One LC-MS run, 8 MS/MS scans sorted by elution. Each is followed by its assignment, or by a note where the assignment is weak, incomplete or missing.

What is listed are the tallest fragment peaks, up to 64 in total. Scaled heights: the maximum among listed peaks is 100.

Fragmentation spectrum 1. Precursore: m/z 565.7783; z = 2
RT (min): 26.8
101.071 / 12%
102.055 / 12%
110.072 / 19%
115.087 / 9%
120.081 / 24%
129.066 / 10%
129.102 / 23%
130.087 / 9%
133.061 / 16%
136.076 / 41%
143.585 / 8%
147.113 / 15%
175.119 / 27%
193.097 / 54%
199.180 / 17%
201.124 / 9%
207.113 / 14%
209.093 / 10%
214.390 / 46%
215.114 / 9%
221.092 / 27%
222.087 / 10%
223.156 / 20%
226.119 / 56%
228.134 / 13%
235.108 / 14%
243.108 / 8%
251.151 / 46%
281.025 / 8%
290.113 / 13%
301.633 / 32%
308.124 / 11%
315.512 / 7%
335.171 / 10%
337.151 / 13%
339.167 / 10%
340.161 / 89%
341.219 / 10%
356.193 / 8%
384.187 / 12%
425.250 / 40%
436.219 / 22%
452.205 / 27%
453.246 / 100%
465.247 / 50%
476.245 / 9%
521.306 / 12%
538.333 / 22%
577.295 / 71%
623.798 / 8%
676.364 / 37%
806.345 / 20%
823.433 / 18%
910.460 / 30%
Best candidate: GYSFVTTAER
Estimated probability: 95%
Molecular formula: C50H75N13O17
Calculated monoisotopic mass: 1129.5404 Da
Explained intensity: 29%
Bonds covered: 6 of 9
Observed mass: 1129.542 Da
Fragment assignments:
- Imm-E, 102.055
- Imm-F, 120.081
- Imm-Y, 136.076
- y1, 175.119
- a2, 193.097
- b2, 221.092
- b3-H2O, 290.113
- b3, 308.124
- y4, 476.245
- y5, 577.295
- y6, 676.364
- y7, 823.433
- y8, 910.460

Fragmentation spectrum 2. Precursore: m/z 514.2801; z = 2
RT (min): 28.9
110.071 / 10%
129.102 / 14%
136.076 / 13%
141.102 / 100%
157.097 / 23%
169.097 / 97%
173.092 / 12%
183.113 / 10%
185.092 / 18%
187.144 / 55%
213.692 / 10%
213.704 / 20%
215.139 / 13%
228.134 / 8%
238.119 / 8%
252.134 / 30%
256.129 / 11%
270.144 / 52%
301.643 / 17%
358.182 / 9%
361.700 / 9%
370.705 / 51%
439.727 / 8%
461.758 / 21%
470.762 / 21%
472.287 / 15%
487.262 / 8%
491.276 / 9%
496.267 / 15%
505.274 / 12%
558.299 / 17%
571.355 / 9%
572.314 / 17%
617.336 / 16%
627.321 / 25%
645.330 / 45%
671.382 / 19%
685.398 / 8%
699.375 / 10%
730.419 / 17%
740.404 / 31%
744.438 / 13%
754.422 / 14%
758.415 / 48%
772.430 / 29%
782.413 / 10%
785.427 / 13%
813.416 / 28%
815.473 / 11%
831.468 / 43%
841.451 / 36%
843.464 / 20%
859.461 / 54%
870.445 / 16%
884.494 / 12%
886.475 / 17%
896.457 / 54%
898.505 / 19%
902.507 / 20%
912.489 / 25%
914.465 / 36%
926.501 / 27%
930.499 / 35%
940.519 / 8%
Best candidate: INELASPGAR
Estimated probability: 85%
Molecular formula: C43H74N14O15
Calculated monoisotopic mass: 1026.5458 Da
Explained intensity: 10%
Bonds covered: 5 of 9
Observed mass: 1026.546 Da
Fragment assignments:
- b2, 228.134
- y5, 487.262
- p-H2O++, 505.274
- y6, 558.299
- y7, 671.382
- y9-H2O, 896.457
- y9, 914.465

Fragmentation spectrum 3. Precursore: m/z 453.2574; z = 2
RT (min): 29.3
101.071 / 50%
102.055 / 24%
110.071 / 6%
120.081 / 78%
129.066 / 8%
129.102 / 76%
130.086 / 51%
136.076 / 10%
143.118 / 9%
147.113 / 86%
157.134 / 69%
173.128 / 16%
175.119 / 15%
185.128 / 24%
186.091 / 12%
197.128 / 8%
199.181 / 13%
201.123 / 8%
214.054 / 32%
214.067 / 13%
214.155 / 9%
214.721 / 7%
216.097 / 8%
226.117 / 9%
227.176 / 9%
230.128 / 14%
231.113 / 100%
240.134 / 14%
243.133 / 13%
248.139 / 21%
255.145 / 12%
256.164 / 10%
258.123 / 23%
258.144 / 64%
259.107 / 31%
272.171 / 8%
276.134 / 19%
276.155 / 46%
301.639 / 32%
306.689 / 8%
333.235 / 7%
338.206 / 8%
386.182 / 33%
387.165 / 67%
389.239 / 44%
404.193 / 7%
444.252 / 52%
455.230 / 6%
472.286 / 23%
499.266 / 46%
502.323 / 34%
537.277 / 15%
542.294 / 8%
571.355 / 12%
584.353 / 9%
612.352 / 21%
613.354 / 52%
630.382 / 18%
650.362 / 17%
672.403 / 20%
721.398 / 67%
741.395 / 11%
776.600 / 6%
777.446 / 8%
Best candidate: QFQLLEK
Estimated probability: 98%
Molecular formula: C42H68N10O12
Calculated monoisotopic mass: 904.5018 Da
Explained intensity: 61%
Bonds covered: 6 of 6
Observed mass: 904.500 Da
Fragment assignments:
- a1, 101.071
- Imm-E, 102.055
- Imm-F, 120.081
- y1-H2O, 129.102
- y1-NH3, 130.086
- y1, 147.113
- int LL-CO, 199.181
- int LL, 227.176
- int LE, 243.133
- a2, 248.139
- b2-H2O, 258.123
- y2-H2O, 258.144
- b2-NH3, 259.107
- b2, 276.134
- y2, 276.155
- y5-H2O++, 306.689
- b3-H2O, 386.182
- b3-NH3, 387.165
- y3, 389.239
- b3, 404.193
- p-H2O++, 444.252
- b4-H2O, 499.266
- y4, 502.323
- b5-H2O, 612.352
- y5-NH3, 613.354
- y5, 630.382
- b6-H2O, 741.395
- y6, 777.446

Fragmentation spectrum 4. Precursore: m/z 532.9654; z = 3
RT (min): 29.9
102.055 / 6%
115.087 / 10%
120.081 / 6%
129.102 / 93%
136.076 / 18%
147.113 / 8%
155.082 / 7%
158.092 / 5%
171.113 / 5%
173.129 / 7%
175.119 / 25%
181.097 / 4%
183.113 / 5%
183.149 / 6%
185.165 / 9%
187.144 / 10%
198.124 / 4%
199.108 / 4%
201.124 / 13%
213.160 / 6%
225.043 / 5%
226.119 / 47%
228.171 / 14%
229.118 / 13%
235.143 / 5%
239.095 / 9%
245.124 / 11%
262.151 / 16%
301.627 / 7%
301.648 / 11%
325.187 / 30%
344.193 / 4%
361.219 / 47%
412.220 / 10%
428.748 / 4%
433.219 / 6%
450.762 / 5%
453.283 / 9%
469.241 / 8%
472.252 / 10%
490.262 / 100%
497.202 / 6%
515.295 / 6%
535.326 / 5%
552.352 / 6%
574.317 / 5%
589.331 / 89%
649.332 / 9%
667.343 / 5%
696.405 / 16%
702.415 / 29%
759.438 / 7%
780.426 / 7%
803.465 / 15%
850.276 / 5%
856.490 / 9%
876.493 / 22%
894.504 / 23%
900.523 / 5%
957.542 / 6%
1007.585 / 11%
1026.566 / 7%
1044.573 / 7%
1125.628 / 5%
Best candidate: KESHRSIGIVQSQK
Estimated probability: 90%
Molecular formula: C67H117N23O22
Calculated monoisotopic mass: 1595.8744 Da
Explained intensity: 37%
Bonds covered: 5 of 13
Organism: Xenopus laevis
Observed mass: 1595.874 Da
Fragment assignments:
- Imm-E, 102.055
- y1-H2O, 129.102
- y1, 147.113
- y3-H2O, 344.193
- y4-H2O, 472.252
- y4, 490.262
- y5, 589.331
- y6, 702.415
- y7, 759.438

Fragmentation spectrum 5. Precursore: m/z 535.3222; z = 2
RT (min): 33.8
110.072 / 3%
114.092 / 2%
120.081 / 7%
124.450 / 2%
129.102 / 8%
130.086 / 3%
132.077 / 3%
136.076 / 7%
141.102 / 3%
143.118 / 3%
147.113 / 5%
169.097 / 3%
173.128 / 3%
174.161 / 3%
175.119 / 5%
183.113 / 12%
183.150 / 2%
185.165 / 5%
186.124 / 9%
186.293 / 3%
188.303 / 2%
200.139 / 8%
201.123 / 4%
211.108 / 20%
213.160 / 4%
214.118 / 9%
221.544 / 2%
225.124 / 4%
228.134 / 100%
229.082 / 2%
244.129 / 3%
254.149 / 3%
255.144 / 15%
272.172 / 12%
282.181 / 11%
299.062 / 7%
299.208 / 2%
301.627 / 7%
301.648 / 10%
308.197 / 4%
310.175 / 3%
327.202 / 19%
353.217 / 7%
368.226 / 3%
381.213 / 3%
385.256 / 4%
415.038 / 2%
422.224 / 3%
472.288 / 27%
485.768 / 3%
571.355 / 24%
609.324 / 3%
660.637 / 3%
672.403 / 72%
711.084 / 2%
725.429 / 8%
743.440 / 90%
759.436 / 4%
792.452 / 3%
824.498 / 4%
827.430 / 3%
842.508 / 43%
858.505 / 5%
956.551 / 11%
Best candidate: INVIGTLPSR
Estimated probability: 80%
Alternative assignments: INVIGTLSPR [5%]
The peaks leave doubt about the order of one residue pair.
Observed mass: 1068.630 Da
Fragment assignments under the best match:
- y1, 175.119
- int VI-CO, 185.165
- int NV-CO, 186.124
- a2, 200.139
- b2-NH3, 211.108
- int VI, 213.160
- int NV, 214.118
- b2, 228.134
- a3, 299.208
- b3-NH3, 310.175
- b3, 327.202
- y4, 472.288
- y7-H2O, 725.429
- y7, 743.440
- y8-H2O, 824.498
- y8, 842.508
- y9, 956.551

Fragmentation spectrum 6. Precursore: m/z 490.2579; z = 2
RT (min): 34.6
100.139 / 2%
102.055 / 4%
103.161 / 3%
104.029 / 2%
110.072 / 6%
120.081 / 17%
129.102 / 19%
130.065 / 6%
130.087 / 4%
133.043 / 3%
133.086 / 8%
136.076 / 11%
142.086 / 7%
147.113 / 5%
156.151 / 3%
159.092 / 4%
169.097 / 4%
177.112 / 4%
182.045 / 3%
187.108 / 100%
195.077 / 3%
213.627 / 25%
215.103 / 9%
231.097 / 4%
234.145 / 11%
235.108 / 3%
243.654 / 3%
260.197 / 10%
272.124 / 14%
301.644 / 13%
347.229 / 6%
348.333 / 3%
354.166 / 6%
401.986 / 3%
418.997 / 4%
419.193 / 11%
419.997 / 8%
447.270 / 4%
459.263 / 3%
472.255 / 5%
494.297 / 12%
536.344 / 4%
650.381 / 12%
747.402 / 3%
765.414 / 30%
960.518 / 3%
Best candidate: DVDGVFLSK
Estimated probability: 95%
Molecular formula: C44H70N10O15
Calculated monoisotopic mass: 978.5022 Da
Explained intensity: 59%
Bonds covered: 6 of 8
Observed mass: 978.501 Da
Fragment assignments:
- Imm-F, 120.081
- y1-H2O, 129.102
- y1-NH3, 130.087
- y1, 147.113
- a2, 187.108
- b2, 215.103
- y2, 234.145
- int VDG, 272.124
- y3, 347.229
- int DGVF, 419.193
- y4, 494.297
- y6, 650.381
- y7-H2O, 747.402
- y7, 765.414

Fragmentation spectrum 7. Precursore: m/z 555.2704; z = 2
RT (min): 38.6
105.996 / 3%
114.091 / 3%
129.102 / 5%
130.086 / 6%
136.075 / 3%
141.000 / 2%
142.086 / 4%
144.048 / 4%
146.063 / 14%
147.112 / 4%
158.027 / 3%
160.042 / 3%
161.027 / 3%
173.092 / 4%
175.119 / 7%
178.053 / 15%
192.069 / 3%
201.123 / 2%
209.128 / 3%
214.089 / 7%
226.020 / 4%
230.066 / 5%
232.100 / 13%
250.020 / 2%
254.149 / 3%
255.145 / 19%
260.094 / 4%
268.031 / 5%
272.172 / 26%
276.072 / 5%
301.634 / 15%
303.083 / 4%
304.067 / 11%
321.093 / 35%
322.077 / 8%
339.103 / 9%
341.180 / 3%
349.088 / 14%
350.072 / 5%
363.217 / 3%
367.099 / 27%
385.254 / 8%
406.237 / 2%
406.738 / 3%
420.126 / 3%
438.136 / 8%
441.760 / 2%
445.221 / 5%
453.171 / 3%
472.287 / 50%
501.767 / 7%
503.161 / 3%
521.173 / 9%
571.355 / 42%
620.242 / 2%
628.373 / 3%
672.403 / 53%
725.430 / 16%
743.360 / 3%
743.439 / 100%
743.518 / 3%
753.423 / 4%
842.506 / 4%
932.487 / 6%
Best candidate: unidentified
Observed mass: 1108.526 Da

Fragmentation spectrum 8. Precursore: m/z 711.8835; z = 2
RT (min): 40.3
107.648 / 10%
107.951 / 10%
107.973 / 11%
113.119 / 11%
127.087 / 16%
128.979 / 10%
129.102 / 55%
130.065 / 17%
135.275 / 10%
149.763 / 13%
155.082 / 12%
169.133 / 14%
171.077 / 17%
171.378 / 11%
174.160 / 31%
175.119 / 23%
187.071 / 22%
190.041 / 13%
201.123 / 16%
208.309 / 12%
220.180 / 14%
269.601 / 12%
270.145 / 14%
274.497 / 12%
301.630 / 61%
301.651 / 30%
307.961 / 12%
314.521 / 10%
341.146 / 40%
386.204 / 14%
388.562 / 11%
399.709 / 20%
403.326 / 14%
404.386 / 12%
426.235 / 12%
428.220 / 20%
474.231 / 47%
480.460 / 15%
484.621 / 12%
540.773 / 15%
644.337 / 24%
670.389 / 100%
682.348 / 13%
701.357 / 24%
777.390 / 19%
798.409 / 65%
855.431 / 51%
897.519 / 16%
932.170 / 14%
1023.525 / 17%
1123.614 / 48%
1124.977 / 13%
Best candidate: unknown
Observed mass: 1421.752 Da

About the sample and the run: Sample: Xenopus laevis. Experimental condition: material: calvaria bone (frontoparietal); time: stage NF60 (metamorphic tadpole). The protease used was trypsin. Peptides were fragmented with HCD and the spectra were recorded on Q Exactive HF-X.